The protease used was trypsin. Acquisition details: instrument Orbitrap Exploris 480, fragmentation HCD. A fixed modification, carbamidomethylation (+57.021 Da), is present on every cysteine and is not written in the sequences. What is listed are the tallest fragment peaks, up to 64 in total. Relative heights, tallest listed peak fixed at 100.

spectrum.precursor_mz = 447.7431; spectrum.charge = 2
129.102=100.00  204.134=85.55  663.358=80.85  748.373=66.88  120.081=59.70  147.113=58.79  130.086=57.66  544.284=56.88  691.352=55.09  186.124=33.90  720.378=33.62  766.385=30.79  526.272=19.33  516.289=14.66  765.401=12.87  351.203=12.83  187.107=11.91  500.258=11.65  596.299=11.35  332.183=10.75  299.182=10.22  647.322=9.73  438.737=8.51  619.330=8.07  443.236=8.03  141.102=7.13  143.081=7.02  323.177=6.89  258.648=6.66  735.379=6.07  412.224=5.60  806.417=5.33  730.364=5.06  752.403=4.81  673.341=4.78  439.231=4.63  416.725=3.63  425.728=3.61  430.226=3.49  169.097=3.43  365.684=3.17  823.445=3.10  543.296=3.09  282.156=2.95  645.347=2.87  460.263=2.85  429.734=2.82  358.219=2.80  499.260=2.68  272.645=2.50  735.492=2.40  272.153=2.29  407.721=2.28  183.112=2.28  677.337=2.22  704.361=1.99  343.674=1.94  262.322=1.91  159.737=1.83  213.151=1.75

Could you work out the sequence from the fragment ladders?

Converting the precursor at m/z 447.7431 (2+) to neutral mass gives 893.472 Da.

For the y series, read from the C-terminus and start from water plus a proton (19.018):
y1 147.113: +128.095 = K
y2 204.134: +57.021 = G
y3 351.203: +147.069 = F
y? 596.299: +245.096 = a gap that fits M + N (order open)
y? 752.403: +156.104 = R
y? 823.445: +71.042 = A
What is left from the last y ion to MH+: 71.03 = A

b ladder, starting at 1.007 for a proton, read from the N-terminus:
b2 143.081: +142.074 = a mass that would fit A + A
b3 299.182: +156.101 = R
b5 443.236: +144.054 = a gap that fits G + S (order open)
b6 544.284: +101.048 = T
b7 691.352: +147.068 = F
b8 748.373: +57.021 = G
From the final b ion to the whole peptide (MH+ minus water): 128.10 = K

So far the sequence reads AAR[144.054 Da]TFGK, with masses in place of the unread parts.

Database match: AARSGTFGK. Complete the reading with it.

SG weighs 144.053, for the gap of 144.054.
The peptide's calculated mass is 893.472 Da.

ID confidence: high
Peaks accounted for: 120.08 -> imm(F), 129.10 -> y1-H2O, 130.09 -> y1-NH3, 143.08 -> b2, 147.11 -> y1, 186.12 -> y2-H2O, 187.11 -> y2-NH3, 204.13 -> y2, 272.65 -> b6²⁺, 282.16 -> b3-NH3, 299.18 -> b3, 351.20 -> y3, 365.68 -> b8-H2O²⁺, 412.22 -> y8²⁺, 438.74 -> prec-H2O²⁺, 439.23 -> prec-NH3²⁺, 443.24 -> b5, 516.29 -> a6, 526.27 -> b6-H2O, 544.28 -> b6, 596.30 -> y6, 663.36 -> a7, 673.34 -> b7-H2O, 691.35 -> b7, 720.38 -> a8, 730.36 -> b8-H2O, 735.38 -> y7-NH3, 748.37 -> b8, 752.40 -> y7, 806.42 -> y8-NH3, 823.45 -> y8